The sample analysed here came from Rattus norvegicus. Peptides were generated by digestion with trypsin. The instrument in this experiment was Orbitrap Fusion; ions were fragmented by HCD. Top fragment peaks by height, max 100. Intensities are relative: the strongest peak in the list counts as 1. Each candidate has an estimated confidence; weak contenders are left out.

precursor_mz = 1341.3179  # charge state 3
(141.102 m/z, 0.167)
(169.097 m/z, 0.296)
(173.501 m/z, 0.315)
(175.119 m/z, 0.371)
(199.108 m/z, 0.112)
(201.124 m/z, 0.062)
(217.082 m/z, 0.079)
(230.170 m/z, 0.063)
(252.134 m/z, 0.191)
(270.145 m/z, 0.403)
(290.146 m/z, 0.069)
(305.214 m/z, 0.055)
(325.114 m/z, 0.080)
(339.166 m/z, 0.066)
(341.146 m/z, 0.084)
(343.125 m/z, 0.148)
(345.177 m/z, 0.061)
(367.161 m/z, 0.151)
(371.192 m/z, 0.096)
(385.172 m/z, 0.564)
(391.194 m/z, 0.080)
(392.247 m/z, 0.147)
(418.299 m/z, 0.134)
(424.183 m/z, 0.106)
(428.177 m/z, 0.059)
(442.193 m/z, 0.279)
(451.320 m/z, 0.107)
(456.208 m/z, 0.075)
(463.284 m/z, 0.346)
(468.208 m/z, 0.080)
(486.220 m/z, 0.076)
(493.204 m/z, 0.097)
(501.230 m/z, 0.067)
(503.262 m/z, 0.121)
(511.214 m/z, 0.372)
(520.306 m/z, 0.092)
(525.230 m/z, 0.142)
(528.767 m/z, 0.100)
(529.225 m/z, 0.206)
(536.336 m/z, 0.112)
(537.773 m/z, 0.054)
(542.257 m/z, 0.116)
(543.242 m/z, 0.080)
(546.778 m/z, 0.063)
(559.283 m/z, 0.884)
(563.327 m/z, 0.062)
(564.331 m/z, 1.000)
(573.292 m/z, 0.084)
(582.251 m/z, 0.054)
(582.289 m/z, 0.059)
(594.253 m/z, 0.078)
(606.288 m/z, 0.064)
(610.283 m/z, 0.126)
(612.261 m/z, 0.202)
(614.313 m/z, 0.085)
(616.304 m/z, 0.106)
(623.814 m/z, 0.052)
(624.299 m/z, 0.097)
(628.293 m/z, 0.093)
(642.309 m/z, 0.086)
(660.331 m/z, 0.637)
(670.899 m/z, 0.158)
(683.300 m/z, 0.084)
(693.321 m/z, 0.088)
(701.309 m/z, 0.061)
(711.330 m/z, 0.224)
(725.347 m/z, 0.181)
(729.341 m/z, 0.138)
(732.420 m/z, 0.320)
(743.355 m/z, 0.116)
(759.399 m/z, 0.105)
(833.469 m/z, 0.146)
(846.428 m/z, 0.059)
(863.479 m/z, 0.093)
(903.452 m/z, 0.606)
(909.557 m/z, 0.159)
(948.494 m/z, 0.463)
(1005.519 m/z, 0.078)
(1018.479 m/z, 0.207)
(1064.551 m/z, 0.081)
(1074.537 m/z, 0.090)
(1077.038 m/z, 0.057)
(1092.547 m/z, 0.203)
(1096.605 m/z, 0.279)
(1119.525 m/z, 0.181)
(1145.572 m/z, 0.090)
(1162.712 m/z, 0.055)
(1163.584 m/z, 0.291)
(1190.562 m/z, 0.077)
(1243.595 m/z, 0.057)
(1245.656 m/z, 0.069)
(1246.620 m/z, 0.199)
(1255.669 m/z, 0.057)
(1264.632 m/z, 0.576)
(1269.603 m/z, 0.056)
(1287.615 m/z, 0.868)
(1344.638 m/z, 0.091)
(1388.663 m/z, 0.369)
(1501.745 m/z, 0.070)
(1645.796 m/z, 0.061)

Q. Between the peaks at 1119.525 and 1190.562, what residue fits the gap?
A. It works out to 71.037, which fits alanine (A) (residue mass 71.037).

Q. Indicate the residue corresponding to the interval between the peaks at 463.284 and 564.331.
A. The interval measures 101.047 and matches threonine (T), residue mass 101.048.

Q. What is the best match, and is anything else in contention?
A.
- (tmtpro)-SATPATDGSATPATDGSVTPATDGSITPATDGSVTPATDR	high, 99%

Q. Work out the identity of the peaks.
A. 175.119 (y1 +R); 290.146 (y2 +D); 391.194 (y3 +T); 559.283 (y5 +PA); 660.331 (y6 +T); 759.399 (y7 +V); 846.428 (y8 +S); 903.452 (y9 +G); 1018.479 (y10 +D); 1119.525 (y11 +T); 1190.562 (y12 +A); 1287.615 (y13 +P); 1388.663 (y14 +T); 1501.745 (y15 +I); 1645.796 (y17 +GS); 392.247 (b1 +(tmtpro)-S); 463.284 (b2 +A); 564.331 (b3 +T); 732.420 (b5 +PA); 833.469 (b6 +T); 948.494 (b7 +D); 1005.519 (b8 +G); 1092.547 (b9 +S); 1163.584 (b10 +A); 1264.632 (b11 +T); 542.257 (y5-NH3); 501.230 (y10-NH3^2+); 1269.603 (y13-H2O); 1074.537 (b9-H2O); 1145.572 (b10-H2O); 1246.620 (b11-H2O); 536.336 (a3); 1064.551 (a9); 141.102 (internal PA-CO); 169.097 (internal PA); 199.108 (internal TP); 201.124 (internal VT); 217.082 (internal TD); 252.134 (internal ATP-H2O); 270.145 (internal ATP); 345.177 (internal GSVT); 371.192 (internal TPAT); 385.172 (internal PATD); 442.193 (internal PATDG); 529.225 (internal PATDGS); 305.214 (whole tag)